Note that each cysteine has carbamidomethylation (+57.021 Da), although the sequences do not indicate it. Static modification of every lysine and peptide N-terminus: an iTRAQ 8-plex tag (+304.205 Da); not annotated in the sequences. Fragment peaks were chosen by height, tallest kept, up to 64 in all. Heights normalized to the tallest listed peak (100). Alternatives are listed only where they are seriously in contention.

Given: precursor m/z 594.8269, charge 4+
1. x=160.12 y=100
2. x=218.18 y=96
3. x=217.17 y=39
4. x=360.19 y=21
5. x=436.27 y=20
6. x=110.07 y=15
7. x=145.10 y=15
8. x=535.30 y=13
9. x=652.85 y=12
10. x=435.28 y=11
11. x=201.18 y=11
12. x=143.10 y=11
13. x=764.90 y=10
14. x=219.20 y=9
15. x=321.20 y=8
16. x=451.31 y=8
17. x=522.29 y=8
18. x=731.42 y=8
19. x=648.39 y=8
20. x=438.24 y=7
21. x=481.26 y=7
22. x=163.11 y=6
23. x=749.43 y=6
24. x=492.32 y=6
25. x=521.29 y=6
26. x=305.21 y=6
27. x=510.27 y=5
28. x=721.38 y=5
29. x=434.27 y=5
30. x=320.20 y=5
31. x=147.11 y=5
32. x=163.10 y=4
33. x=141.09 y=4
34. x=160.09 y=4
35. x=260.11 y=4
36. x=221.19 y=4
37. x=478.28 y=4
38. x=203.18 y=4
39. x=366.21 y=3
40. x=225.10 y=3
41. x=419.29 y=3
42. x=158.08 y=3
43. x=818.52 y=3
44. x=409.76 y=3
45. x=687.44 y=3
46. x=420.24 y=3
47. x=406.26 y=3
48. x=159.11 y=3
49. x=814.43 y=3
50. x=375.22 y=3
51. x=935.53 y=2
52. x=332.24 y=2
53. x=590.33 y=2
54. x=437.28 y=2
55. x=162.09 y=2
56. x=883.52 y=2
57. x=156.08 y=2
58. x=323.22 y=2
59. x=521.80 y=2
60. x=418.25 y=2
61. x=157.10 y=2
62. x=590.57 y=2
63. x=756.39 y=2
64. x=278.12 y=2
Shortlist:
#1 TELTVSHDFSHPNRK - 0.99
Theoretical neutral mass: 2375.2807 Da
Intensity explained: 21%
Cleavages seen: 11 of 14
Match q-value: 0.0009
Peak labels:
110.07: imm. H
535.30: b2
652.85: y8 2+
764.90: y10 2+
451.31: y1
731.42: b4-H2O
648.39: b3
481.26: y9 3+
749.43: b4
510.27: y10 3+
721.38: y9 2+
478.28: y5 2+
818.52: y4
409.76: y4 2+
406.26: b1
814.43: y11 2+
935.53: b6
590.33: precursor-H2O 4+
521.80: y6 2+
590.57: precursor-NH3 4+
756.39: y10-NH3 2+

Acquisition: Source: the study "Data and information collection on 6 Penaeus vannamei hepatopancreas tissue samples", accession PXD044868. Taxonomy: Penaeus vannamei. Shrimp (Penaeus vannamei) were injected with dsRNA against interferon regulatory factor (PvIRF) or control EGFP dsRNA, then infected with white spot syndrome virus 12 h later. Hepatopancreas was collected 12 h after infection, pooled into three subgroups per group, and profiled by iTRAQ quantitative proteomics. The sample: material: hepatopancreas; treatment: white spot syndrome virus infection; time: 12 h post infection. The proteins had been digested by trypsin. The mass spectrometer used for acquisition was Q Exactive HF.